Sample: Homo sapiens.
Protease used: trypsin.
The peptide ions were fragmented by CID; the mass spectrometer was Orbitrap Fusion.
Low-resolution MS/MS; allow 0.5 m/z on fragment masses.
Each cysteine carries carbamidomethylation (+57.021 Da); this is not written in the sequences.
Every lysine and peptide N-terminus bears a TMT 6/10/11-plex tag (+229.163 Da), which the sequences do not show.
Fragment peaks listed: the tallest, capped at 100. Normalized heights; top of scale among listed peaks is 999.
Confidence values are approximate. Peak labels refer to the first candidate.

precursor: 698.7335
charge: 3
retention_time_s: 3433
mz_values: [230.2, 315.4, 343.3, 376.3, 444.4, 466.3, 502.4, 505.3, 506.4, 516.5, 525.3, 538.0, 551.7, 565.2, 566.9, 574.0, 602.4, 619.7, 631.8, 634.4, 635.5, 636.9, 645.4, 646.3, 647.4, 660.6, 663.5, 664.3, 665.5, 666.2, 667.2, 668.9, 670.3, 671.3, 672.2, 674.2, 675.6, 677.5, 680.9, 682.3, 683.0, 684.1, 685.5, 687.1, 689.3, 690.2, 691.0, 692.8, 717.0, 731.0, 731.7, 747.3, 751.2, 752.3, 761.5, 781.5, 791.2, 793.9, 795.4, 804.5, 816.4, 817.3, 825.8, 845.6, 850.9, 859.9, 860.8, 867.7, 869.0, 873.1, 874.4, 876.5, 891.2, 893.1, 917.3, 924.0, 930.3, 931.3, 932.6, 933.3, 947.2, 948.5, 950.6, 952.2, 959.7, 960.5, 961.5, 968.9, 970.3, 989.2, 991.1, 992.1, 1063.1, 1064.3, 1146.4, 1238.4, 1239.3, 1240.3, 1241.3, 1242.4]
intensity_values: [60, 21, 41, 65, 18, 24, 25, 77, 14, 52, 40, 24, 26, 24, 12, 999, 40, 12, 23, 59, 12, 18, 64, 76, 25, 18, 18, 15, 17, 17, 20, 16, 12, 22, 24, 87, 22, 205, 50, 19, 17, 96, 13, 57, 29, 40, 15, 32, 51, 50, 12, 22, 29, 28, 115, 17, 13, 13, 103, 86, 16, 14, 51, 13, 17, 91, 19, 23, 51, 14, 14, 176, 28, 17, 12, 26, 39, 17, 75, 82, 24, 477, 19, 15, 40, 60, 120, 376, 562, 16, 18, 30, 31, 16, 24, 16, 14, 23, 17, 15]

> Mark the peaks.
y1 (376.3) | y2 (505.3) | y3 (634.4) | y5 (804.5) | y7 (948.5) | y10++ (761.5) | y12++ (876.5) | b1 (343.3) | b6++ (574.0) | b7++ (602.4) | b9++ (674.2) | b10++ (731.0) | b11++ (795.4) | b12++ (859.9) | a1 (315.4) | y2 iso1 (506.4) | y3 iso1 (635.5)

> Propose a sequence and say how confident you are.
- LTETKDGSGLEEK: near certain

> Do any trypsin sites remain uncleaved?
1, on the C-terminal side of K5.